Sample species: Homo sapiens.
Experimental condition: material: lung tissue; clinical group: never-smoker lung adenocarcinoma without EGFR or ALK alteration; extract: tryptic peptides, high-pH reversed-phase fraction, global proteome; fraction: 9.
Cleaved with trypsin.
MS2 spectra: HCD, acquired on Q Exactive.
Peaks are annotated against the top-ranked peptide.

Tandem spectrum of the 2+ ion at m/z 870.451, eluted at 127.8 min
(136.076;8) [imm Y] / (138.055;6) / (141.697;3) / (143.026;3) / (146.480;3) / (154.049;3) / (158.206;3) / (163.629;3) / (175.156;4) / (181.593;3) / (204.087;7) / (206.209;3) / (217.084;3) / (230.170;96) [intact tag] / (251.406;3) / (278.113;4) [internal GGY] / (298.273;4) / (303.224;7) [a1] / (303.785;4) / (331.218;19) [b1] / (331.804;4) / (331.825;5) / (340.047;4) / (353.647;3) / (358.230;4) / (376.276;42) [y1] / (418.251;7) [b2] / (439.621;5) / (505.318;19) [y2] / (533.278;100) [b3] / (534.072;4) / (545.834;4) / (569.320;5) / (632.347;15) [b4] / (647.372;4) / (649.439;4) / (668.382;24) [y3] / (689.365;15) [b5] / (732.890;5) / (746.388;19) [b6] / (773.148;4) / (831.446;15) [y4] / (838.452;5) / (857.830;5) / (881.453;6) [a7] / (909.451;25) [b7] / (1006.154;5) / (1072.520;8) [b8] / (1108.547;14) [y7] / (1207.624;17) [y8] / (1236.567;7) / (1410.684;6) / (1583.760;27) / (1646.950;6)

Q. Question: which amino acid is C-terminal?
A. Residue: lysine (K).

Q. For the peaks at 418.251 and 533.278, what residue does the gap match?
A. A difference of 115.027 is observed; it matches aspartate (D), residue mass 115.027.

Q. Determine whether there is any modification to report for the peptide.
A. Yes, the following: a TMT 6/10/11-plex tag on the N-terminus and a TMT 6/10/11-plex tag on K11.

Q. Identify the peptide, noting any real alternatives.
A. (+229.16)-TSDVGGYYYEK(+229.16)
Match probability: 0.99

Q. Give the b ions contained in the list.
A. b1, b2, b3, b4, b5, b6, b7 and b8.

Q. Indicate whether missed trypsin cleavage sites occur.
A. No.